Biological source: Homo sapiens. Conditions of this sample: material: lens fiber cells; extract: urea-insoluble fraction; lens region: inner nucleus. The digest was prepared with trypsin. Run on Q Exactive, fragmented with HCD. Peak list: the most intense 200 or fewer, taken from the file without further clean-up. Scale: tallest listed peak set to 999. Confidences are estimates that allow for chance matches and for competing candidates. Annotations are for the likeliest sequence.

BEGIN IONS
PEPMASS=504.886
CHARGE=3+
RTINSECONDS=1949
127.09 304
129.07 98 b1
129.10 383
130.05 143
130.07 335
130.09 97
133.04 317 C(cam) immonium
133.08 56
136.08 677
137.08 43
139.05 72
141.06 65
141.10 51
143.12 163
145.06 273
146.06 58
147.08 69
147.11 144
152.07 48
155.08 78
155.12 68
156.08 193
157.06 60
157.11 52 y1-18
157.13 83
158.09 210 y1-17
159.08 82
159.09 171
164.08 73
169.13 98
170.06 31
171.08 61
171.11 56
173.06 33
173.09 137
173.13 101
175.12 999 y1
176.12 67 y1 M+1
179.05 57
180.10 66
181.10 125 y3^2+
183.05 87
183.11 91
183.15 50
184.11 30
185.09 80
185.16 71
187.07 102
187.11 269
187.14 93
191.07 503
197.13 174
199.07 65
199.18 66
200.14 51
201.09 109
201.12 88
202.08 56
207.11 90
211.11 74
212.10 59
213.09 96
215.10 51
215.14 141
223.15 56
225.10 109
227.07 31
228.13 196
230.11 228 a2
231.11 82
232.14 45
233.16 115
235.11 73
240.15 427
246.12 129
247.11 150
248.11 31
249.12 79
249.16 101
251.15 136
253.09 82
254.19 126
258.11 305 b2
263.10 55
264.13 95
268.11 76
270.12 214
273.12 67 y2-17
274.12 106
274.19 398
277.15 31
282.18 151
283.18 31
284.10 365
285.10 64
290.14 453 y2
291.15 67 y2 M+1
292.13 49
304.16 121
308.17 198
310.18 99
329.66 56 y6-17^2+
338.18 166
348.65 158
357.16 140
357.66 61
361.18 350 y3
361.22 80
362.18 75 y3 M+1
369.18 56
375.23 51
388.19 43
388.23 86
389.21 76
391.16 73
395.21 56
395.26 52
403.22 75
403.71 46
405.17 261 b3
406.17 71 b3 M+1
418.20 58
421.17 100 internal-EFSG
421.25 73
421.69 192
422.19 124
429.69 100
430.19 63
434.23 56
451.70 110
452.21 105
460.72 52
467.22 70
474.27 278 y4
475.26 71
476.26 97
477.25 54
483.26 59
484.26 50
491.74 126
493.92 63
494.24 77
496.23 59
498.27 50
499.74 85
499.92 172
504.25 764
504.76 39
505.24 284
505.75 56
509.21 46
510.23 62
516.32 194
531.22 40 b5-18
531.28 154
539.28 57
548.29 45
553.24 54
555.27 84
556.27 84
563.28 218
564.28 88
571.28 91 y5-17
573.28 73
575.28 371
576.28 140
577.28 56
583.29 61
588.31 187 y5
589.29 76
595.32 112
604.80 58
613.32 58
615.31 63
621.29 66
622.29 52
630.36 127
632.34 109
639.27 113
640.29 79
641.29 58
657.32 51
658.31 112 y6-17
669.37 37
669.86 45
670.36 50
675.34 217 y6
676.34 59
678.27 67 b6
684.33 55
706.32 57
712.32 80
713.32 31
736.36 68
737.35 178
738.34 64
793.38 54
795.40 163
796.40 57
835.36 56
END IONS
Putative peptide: [+57.0215]-AEFSGEC[+57.0215]SNLADR [85%]
Chemical formula: C60H93N19O25S
Bonds covered: 10 of 12
From protein: Beta-crystallin B1 (CRYBB1, P53674)
Taxon: Homo sapiens
Observed mass: 1511.636 Da